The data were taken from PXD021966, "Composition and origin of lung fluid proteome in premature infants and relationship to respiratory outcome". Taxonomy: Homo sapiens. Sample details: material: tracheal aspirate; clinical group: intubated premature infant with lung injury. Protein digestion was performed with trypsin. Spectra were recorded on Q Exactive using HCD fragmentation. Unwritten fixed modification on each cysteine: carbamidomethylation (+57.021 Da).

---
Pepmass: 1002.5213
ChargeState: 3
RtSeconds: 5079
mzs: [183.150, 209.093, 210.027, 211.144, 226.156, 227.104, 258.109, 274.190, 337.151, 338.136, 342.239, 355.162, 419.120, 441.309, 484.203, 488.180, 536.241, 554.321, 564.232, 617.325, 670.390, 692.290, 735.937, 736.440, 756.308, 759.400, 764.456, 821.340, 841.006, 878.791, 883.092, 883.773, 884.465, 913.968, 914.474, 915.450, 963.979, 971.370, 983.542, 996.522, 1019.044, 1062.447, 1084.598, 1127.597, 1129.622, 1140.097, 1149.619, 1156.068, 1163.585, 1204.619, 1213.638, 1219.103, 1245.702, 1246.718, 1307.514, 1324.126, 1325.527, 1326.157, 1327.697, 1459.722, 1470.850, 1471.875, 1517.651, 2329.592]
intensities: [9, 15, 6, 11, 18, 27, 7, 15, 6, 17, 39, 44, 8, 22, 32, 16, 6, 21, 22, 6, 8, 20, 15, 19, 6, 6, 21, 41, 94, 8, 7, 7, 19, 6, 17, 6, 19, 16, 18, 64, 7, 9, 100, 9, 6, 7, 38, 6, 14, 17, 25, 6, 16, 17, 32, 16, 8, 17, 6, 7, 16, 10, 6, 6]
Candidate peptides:
#1 QPEPEQEPGMSDPLPKPLRDPLPDPLL: probable, 90%
Modifications: none | Molecular formula: C134H213N33O43S | Error: +6.8 ppm | Intensity explained: 68% | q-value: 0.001 | Source protein: Pulmonary surfactant-associated protein B (SFTPB, P07988) | Measured neutral mass: 3004.542 Da
Annotation: 183.15 internal-PL-CO | 209.09 b2-NH3+ | 211.14 internal-PL | 226.16 internal-PK | 227.10 internal-PE | 258.11 internal-EQ | 337.15 b3-H2O+ | 338.14 b3-NH3+ | 342.24 y3+ | 355.16 b3+ | 484.20 internal-EPEQ | 488.18 internal-PGMSD | 554.32 y5+ | 564.23 b5-NH3+ | 692.29 b6-NH3+ | 735.94 y13++ | 736.44 y13++ iso1 | 764.46 y7+ | 821.34 b7-NH3+ | 841.01 y15++ | 884.47 y24+++ | 996.52 precursor-H2O+++ | 1084.60 y20++ | 1140.10 y21-H2O++ | 1204.62 y22-NH3++ | 1245.70 y11+ | 1307.51 b12-H2O+ | 1324.13 b24-NH3++ | 1325.53 b12+ | 1470.85 y13+ | 1517.65 b14-H2O+